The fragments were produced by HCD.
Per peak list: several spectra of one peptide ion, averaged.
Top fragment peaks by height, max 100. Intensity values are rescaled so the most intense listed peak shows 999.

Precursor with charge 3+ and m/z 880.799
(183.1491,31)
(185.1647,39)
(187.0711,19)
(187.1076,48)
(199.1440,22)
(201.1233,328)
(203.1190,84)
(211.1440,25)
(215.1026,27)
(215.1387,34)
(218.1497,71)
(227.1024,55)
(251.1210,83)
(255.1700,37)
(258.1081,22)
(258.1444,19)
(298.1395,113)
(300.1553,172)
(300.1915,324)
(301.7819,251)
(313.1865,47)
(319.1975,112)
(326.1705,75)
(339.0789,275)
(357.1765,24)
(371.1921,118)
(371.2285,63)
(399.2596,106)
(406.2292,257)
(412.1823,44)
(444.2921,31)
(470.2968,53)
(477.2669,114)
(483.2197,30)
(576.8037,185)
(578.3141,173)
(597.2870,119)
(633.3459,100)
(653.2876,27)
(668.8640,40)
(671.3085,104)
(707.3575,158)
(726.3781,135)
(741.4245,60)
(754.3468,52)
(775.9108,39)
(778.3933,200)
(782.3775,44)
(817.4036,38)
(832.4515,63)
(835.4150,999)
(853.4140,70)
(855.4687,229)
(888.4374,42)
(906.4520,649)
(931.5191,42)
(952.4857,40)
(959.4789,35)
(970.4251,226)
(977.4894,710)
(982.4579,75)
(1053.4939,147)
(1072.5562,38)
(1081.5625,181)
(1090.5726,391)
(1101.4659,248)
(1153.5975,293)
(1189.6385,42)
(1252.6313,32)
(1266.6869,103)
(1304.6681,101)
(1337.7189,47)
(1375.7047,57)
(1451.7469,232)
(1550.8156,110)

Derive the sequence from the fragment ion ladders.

Precursor neutral mass is 2639.375 Da (m/z 880.799, charge state 3+).

y series, C-terminal residue first, counted from water plus a proton (19.018):
y2 218.1497: +199.1319 = possibly A + K
y3 319.1975: +101.0478 = T
y4 406.2292: +87.0317 = S
y5 477.2669: +71.0377 = A
y6 578.3141: +101.0472 = T
y7 707.3575: +129.0434 = E
y8 778.3933: +71.0358 = A
y9 835.4150: +57.0217 = G
y10 906.4520: +71.0370 = A
y11 977.4894: +71.0374 = A
y12 1090.5726: +113.0832 = L/I
y13 1189.6385: +99.0659 = V
y14 1304.6681: +115.0296 = D
y15 1375.7047: +71.0366 = A
From the last y ion up to MH+: 1264.68 = an unresolved gap

The b series is read from the N-terminus and starts from a proton (1.007):
b2 201.1233: +200.1160 = possibly L/I + S, or T + V
b3 300.1915: +99.0682 = V
b4 399.2596: +99.0681 = V
b5 470.2968: +71.0372 = A
b7 741.4245: +271.1277 = possibly D + R
b8 855.4687: +114.0442 = N
b10 1081.5625: +226.0938 = possibly E + P
b? 1451.7469: +370.1844 = an unresolved gap
b? 1550.8156: +99.0687 = V

Given the precursor mass, the b ion at 1081.5625 and the y ion at 1375.7047 break bonds that are 184.12 apart: possibly A + L/I

Sequence with mass gaps: [200.1160]VVA[271.1277]N[226.0938][184.12]ADVLAAGAETAST[199.1319]. Any L could be I.

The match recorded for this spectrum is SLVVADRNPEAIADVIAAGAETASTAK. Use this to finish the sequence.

SL accounts for the 200.1160 gap (calc. 200.116).
DR accounts for the 271.1277 gap (calc. 271.128).
PE accounts for the 226.0938 gap (calc. 226.095).
AI accounts for the 184.12 gap (calc. 184.121).
AK accounts for the 199.1319 gap (calc. 199.132).
Peptide mass: 2639.377 Da (calculated).

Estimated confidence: 99%
Ion assignments: 835.42 -> y9 | 977.49 -> y11 | 906.45 -> y10 | 1090.57 -> y12 | 201.12 -> b2 | 300.19 -> b3 | 406.23 -> y4 | 1451.75 -> b14 | 855.47 -> b8 | 778.39 -> y8 | 576.80 -> b11^2 | 1081.56 -> b10 | 578.31 -> y6 | 300.16 -> internal IAD | 707.36 -> y7 | 726.38 -> b14^2 | 597.29 -> internal PEAIAD | 371.19 -> internal AIAD | 477.27 -> y5 | 298.14 -> internal PEA | 319.20 -> y3 | 1550.82 -> b15 | 399.26 -> b4 | 1304.67 -> y14 | 633.35 -> b12^2 | 218.15 -> y2 | 832.45 -> b16^2 | 741.42 -> b7 | 1375.70 -> y15 | 227.10 -> internal PE | 470.30 -> b5 | 187.11 -> internal DV-28 | 313.19 -> internal IAAG | 412.18 -> internal NPEA | 888.44 -> y10-18 | 1189.64 -> y13 | 668.86 -> b13^2 | 775.91 -> b15^2 | 817.40 -> y9-18 | 1072.56 -> y12-18 | 959.48 -> y11-18 | 215.10 -> internal DV | 258.11 -> internal GAE | 199.14 -> internal VV | 187.07 -> internal AD